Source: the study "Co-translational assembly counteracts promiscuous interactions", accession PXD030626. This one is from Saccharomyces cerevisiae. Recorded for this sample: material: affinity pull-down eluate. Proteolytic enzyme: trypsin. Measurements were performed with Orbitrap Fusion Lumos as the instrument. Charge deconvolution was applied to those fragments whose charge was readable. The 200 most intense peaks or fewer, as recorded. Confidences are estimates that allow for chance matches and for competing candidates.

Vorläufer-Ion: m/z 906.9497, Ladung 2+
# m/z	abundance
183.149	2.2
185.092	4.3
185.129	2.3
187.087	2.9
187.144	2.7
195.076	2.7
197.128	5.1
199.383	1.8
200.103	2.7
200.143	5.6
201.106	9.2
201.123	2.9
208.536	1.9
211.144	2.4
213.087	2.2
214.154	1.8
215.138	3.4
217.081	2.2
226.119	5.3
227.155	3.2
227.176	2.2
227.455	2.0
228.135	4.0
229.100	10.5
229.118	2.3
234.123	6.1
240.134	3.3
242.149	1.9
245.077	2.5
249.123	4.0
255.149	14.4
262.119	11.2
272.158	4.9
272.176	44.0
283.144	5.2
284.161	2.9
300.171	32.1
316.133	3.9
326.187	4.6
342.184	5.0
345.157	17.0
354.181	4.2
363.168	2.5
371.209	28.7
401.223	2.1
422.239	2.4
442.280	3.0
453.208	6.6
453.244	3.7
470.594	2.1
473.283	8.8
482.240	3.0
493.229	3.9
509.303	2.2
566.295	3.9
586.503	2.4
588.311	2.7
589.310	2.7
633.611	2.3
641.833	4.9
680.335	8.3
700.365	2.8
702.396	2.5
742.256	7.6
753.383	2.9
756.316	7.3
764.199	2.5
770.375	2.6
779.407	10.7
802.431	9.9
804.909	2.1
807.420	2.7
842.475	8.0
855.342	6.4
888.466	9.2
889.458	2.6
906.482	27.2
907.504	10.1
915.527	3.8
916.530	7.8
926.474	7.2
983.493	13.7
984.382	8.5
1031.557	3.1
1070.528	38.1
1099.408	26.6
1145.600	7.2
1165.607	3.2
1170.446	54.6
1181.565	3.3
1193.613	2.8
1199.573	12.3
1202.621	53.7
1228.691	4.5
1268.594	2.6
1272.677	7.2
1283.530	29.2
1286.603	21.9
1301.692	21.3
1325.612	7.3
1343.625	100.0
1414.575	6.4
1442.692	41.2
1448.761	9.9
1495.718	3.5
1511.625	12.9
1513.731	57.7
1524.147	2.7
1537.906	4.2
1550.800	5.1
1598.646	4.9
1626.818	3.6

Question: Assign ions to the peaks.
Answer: 453.208 = y3 +YDR; 566.295 = y4 +L; 680.335 = y5 +N; 779.407 = y6 +V; 926.474 = y7 +F; 983.493 = y8 +G; 1070.528 = y9 +S; 1199.573 = y10 +E; 1286.603 = y11 +S; 1343.625 = y12 +G; 1442.692 = y13 +V; 1513.731 = y14 +A; 1626.818 = y15 +L; 300.171 = b2 +WL; 371.209 = b3 +A; 1181.565 = y10-18; 1268.594 = y11-18; 1325.612 = y12-18; 1495.718 = y14-18; 804.909 = y15-18^2; 272.176 = a2; 185.129 = int. LA; 217.081 = int. SE; 228.135 = int. NL

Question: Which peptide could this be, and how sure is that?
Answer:
1) WLAVGSESGFVNLYDR (99%)

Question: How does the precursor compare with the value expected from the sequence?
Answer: Taking 906.9494 as the calculated m/z, the error equals +0.3 ppm.

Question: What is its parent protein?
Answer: U3 small nucleolar RNA-associated protein 18 (UTP18, P40362), residues 481 to 496.

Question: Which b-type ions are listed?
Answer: b2 and b3.

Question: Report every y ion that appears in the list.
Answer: y3, y4, y5, y6, y7, y8, y9, y10, y11, y12, y13, y14 and y15.